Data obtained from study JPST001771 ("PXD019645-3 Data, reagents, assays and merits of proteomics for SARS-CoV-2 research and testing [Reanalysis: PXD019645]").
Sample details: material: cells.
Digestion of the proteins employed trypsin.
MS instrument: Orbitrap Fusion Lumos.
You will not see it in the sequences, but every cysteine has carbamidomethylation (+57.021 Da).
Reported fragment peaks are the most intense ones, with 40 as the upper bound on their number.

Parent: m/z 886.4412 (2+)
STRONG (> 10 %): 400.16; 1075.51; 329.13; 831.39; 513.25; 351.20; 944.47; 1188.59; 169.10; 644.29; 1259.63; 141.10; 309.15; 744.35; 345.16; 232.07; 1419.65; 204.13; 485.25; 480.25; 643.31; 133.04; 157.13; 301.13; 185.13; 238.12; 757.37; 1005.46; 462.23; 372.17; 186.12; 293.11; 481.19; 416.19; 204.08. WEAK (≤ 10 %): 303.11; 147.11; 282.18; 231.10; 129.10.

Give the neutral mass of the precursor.
1770.868 Da, calculated as (m/z − 1.00728) × 2.

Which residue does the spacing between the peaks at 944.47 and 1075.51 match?
The separation is 131.04, consistent with methionine (M) at residue mass 131.04.

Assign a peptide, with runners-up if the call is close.
IAPACAIMISTYEFGK [99%]

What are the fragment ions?
147.11: y1+
204.13: y2+
351.20: y3+
480.25: y4+
643.31: y5+
744.35: y6+
831.39: y7+
944.47: y8+
1075.51: y9+
1188.59: y10+
1259.63: y11+
1419.65: y12+
185.13: b2+
282.18: b3+
513.25: b5+
129.10: y1-H2O+
186.12: y2-H2O+
462.23: y4-H2O+
157.13: a2+
485.25: a5+
141.10: int AP-CO
169.10: int AP
204.08: int AC-CO
232.07: int AC
293.11: int YE
303.11: int ACA
329.13: int PAC
345.16: int CAI
400.16: int APAC
416.19: int ACAI
644.29: int PACAIM
133.04: immonium C(cam)

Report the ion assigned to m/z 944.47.
The ion observed at m/z 944.47 is y8+. It represents the last 8 residues (ISTYEFGK), charge 1+.

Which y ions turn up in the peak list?
y1, y2, y3, y4, y5, y6, y7, y8, y9, y10, y11 and y12.

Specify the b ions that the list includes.
b2, b3 and b5.

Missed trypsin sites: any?
None were missed.